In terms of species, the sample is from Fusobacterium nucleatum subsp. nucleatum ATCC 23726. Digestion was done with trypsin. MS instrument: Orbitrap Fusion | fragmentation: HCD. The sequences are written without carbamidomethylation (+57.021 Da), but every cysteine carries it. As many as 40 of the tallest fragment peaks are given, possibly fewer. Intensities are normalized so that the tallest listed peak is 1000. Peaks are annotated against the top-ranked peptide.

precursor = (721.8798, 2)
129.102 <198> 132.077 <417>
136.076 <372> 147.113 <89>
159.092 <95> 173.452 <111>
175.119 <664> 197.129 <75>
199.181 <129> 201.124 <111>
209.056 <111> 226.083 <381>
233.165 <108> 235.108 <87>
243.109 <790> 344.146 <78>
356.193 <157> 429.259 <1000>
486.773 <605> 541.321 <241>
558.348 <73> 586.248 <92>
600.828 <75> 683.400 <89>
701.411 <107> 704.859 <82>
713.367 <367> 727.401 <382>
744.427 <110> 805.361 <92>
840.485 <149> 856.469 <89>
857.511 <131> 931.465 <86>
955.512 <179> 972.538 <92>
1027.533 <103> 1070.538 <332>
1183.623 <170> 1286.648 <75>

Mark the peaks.
y1 +R (175.119), y4 +NLR (558.348), y5 +W (744.427), y6 +I (857.511), y6²⁺ (429.259), y7 +D (972.538), y7²⁺ (486.773), y9²⁺ +ID (600.828), b2 +NQ (243.109), b3 +I (356.193), b5 +DD (586.248), y4-NH3 (541.321), y5-NH3 (727.401), y6-NH3 (840.485), y7-NH3 (955.512), y8-NH3 (1070.538), y9-NH3 (1183.623), b2-NH3 (226.083), precursor-NH3²⁺ (713.367), internal IDD (344.146), immonium W (159.092)

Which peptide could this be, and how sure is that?
- NQIDDIWNLRR: 0.99

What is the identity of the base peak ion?
The signal at m/z 429.259 is annotated y6²⁺: the last 6 residues (IWNLRR), charge 2+.